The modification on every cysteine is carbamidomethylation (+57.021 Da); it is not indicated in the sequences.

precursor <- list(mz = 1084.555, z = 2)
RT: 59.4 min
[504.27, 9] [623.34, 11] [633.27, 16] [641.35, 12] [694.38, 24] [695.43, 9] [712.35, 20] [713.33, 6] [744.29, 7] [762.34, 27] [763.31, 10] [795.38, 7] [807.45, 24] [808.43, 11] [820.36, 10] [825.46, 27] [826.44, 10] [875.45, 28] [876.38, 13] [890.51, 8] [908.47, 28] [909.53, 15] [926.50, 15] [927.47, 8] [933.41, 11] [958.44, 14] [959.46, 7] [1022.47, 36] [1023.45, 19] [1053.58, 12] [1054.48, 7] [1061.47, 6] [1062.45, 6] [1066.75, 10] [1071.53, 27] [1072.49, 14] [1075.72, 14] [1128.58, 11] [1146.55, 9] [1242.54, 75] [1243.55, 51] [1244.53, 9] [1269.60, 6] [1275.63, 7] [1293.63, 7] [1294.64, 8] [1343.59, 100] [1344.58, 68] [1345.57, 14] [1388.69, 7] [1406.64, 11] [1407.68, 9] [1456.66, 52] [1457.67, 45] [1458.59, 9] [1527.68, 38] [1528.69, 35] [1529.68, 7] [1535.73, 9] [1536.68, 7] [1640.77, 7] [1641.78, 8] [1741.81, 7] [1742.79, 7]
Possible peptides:
* SPLETLALTYGFLEEEDLK | 99%
PTMs: none | Molecular formula: C99H154N20O34 | Intensity explained: 88% | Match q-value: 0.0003 | Observed mass: 2167.095 Da
Peak labels: y11 = 1343.59, y10 = 1242.54, y11 M+1 = 1344.58, y12 = 1456.66, y10 M+1 = 1243.55, y12 M+1 = 1457.67, y13 = 1527.68, y8 = 1022.47, y13 M+1 = 1528.69, b9-H2O = 908.47, y7 = 875.45, b10-H2O = 1071.53, y6 = 762.34, b8 = 825.46, b8-H2O = 807.45, b7-H2O = 694.38, b7 = 712.35, y8 M+1 = 1023.45, y5 = 633.27, b9 = 926.50, b9-H2O M+1 = 909.53, p-H2O²⁺ = 1075.72, b10-H2O M+1 = 1072.49, y7 M+1 = 876.38, b6 = 641.35, b6-H2O = 623.34, b8-H2O M+1 = 808.43, b13 = 1406.64, b11-H2O = 1128.58, b8 M+1 = 826.44, y6 M+1 = 763.31, b11 = 1146.55, b13 M+1 = 1407.68, b14 = 1535.73, y4 = 504.27, b7-H2O M+1 = 695.43, y14 M+1 = 1641.78, b9 M+1 = 927.47, y15 M+1 = 1742.79, b14 M+1 = 1536.68, y14 = 1640.77, b12 = 1293.63, y6-H2O = 744.29, b12-H2O = 1275.63, y15 = 1741.81, b13-H2O = 1388.69, b7 M+1 = 713.33, y9-H2O = 1061.47

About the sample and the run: Sample details: run type: standard; material: synthetic tryptic peptide pool. Which instrument and fragmentation? Orbitrap Fusion ETD and CID. Fragment m/z values are accurate only to about 0.5. Material: synthetic peptides.